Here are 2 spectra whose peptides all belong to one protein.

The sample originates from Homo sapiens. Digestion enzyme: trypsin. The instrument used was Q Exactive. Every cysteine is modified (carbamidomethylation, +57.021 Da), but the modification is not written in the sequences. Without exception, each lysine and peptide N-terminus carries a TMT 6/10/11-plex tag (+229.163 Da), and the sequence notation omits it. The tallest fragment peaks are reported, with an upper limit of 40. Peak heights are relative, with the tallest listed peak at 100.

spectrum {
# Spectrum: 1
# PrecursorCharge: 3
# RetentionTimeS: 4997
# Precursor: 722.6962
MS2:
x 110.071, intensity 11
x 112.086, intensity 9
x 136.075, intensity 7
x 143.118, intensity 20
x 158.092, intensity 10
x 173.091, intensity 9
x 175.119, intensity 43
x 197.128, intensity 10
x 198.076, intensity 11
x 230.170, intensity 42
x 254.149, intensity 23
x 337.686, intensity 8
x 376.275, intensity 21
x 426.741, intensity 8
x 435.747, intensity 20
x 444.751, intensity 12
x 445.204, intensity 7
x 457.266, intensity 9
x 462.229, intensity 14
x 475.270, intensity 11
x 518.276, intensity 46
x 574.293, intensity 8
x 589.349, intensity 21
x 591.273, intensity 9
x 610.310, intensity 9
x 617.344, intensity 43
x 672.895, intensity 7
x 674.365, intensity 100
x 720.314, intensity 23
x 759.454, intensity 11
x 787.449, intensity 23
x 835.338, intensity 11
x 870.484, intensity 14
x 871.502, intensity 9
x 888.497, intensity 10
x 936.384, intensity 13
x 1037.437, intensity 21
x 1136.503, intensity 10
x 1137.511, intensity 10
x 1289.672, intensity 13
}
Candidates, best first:
* GSSGVGLTAAVTTDQ[Deamidated]ETGER (prob. 99%)
Matched peaks: imm. R-NH3 112.086; y1-NH3 158.092; int. TA 173.091; y1 175.119; whole tag 230.170; y4-NH3 445.204; y4 462.229; b4 518.276; a5 589.349; y5 591.273; b5 617.344; b6 674.365; y6 720.314; a7 759.454; b7 787.449; y7 835.338; b8-H2O 870.484; b8 888.497; y8 936.384; y9 1037.437; y10 1136.503; y10 iso1 1137.511

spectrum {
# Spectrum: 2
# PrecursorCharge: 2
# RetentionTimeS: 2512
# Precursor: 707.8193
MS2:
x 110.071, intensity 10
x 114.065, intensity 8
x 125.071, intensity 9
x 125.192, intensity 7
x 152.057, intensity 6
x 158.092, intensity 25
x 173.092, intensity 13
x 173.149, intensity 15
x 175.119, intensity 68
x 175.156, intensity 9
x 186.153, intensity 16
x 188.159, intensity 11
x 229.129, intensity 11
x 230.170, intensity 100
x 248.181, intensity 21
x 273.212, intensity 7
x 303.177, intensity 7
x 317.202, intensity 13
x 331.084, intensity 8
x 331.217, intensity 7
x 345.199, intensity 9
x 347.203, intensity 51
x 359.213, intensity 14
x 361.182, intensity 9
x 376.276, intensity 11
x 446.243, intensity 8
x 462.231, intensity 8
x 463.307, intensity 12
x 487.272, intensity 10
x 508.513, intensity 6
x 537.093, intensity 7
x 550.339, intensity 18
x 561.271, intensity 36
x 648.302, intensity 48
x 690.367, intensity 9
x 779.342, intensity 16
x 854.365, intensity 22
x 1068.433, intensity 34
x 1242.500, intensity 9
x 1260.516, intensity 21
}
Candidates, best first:
* SQ[Deamidated]DSMSSDTAR (prob. 99%)
Matched peaks: y1-NH3 158.092; int. TA 173.092; y1 175.119; y2-NH3 229.129; whole tag 230.170; b1 317.202; y3 347.203; b2 446.243; y4 462.231; b3 561.271; b4 648.302; b5 779.342; y8 854.365; b8 1068.433

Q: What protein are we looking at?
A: DNA replication licensing factor MCM3 (MCM3, P25205).

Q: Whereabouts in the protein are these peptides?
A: GSSGVGLTAAVTTDQETGER (372-391), SQDSMSSDTAR (599-609).

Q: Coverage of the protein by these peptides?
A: They cover 4% of the protein, 31 of its 808 residues.